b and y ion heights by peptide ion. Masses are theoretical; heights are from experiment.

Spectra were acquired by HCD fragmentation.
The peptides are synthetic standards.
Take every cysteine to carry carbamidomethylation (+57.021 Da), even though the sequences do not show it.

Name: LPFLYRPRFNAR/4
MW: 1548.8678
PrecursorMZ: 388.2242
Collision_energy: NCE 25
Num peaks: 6
360.199 10 y_3
398.228 2 y_9+++
447.251 19 y_10+++
479.602 100 y_11+++
596.839 2 y_9++
670.373 1 y_10++

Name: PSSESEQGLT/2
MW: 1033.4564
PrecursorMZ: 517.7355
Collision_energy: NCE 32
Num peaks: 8
120.066 100 y_1
185.092 41 b_2
233.150 11 y_2
401.167 41 b_4
488.199 19 b_5
617.241 35 b_6
745.300 20 b_7
802.321 72 b_8

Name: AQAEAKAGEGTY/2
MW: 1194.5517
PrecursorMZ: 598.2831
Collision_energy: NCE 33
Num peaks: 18
136.074 22 imm(Y)
182.081 46 y_1
200.103 100 b_2
271.140 25 b_3
283.129 18 y_2
340.150 2 y_3
457.222 68 b_10++
507.746 11 b_11++
597.251 7 y_6
670.352 3 b_7
725.346 22 y_7
727.373 2 b_8
796.384 38 y_8
856.416 4 b_9
913.437 4 b_10
925.426 25 y_9
996.463 79 y_10
1014.485 3 b_11

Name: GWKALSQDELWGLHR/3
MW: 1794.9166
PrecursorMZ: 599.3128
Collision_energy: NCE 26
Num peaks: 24
175.119 36 y_1
244.108 29 b_2
312.178 7 y_2
334.685 50 y_5++
391.227 21 y_6++
443.240 14 b_4
443.725 7 b_8++
482.283 93 y_4
508.246 14 b_9++
556.324 14 b_5
577.291 7 y_9++
620.807 36 y_10++
657.828 14 b_11++
668.363 100 y_5
677.349 29 y_11++
686.338 14 b_12++
712.868 93 y_12++
776.915 71 y_13++
781.447 29 y_6
886.442 7 b_8
910.489 7 y_7
1015.484 36 b_9
1025.516 14 y_8
1128.568 43 b_10

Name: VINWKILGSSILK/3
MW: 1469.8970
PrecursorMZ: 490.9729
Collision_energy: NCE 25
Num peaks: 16
147.113 2 y_1
213.160 14 b_2
260.197 2 y_2
327.203 2 b_3
359.229 1 y_7++
479.818 3 y_9++
547.345 1 y_5
572.858 8 y_10++
604.366 16 y_6
629.880 100 y_11++
641.377 2 b_5
686.422 25 y_12++
717.451 10 y_7
754.461 4 b_6
830.535 7 y_8
958.630 4 y_9

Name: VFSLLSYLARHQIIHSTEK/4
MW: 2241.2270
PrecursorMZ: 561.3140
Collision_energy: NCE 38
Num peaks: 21
147.113 27 y_1
247.144 33 b_2
276.155 6 y_2
334.176 7 b_3
377.203 17 y_3
464.235 42 y_4
561.637 6 y_14+++
599.332 8 y_15+++
601.294 45 y_5
624.844 5 y_10++
660.363 26 y_11++
708.393 14 b_12++
714.378 20 y_6
716.905 22 y_12++
798.436 29 y_13++
827.462 15 y_7
841.952 100 y_14++
898.494 65 y_15++
955.521 15 y_8
998.552 6 y_17++
1092.580 6 y_9

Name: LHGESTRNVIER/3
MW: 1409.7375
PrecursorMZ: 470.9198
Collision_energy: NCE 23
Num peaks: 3
251.150 25 b_2
580.805 100 y_10++
649.334 6 y_11++

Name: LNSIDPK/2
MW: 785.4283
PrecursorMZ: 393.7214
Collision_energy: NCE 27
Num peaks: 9
147.113 8 y_1
228.134 18 b_2
244.166 100 y_2
315.166 6 b_3
359.193 5 y_3
472.277 3 y_4
543.277 3 b_5
559.309 26 y_5
673.352 22 y_6

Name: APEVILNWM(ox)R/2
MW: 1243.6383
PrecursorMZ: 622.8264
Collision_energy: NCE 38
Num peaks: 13
169.097 79 b_2
175.119 23 y_1
298.140 100 b_3
322.154 5 y_2
397.208 34 b_4
508.234 10 y_3
510.292 5 b_5
587.308 3 y_9++
622.277 31 y_4
735.361 49 y_5
848.445 39 y_6
947.513 22 y_7
1076.556 14 y_8

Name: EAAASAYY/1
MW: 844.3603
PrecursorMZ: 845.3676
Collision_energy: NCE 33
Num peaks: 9
182.081 8 y_1
201.087 47 b_2
272.124 100 b_3
343.161 39 b_4
345.145 64 y_2
430.193 44 b_5
501.230 33 b_6
503.214 3 y_4
664.294 8 b_7

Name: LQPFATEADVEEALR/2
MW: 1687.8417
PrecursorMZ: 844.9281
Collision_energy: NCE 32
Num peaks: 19
175.119 9 y_1
242.150 43 b_2
288.203 3 y_2
339.203 1 b_3
359.240 9 y_3
488.283 11 y_4
557.308 2 b_5
602.296 1 y_11++
617.325 14 y_5
675.830 2 y_12++
716.394 26 y_6
724.357 61 y_13++
831.421 26 y_7
902.458 44 y_8
1031.500 36 y_9
1132.548 60 y_10
1203.585 66 y_11
1350.654 22 y_12
1447.706 100 y_13

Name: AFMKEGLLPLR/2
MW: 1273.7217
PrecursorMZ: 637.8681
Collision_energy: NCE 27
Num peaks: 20
175.119 11 y_1
219.113 39 b_2
288.203 1 y_2
350.153 11 b_3
385.256 40 y_3
463.295 52 y_8++
478.248 10 b_4
498.340 24 y_4
528.815 61 y_9++
602.350 19 y_10++
607.291 26 b_5
611.424 9 y_5
664.312 6 b_6
668.445 78 y_6
777.396 10 b_7
797.488 100 y_7
890.480 14 b_8
925.583 42 y_8
1056.623 21 y_9
1100.617 3 b_10

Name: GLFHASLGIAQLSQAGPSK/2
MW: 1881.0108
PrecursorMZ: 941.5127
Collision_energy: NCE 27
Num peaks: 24
331.198 22 y_3
388.219 44 y_4
455.240 44 b_4
459.256 22 y_5
526.277 56 b_5
613.309 22 b_6
674.347 11 y_7
726.393 33 b_7
782.926 100 y_16++
783.415 33 b_8
856.460 33 y_17++
896.499 33 b_9
915.489 22 y_9
967.536 11 b_10
986.527 67 y_10
1095.595 22 b_11
1099.611 22 y_11
1156.632 89 y_12
1208.679 11 b_12
1269.716 33 y_13
1356.748 78 y_14
1427.785 44 y_15
1494.806 11 b_15
1551.828 11 b_16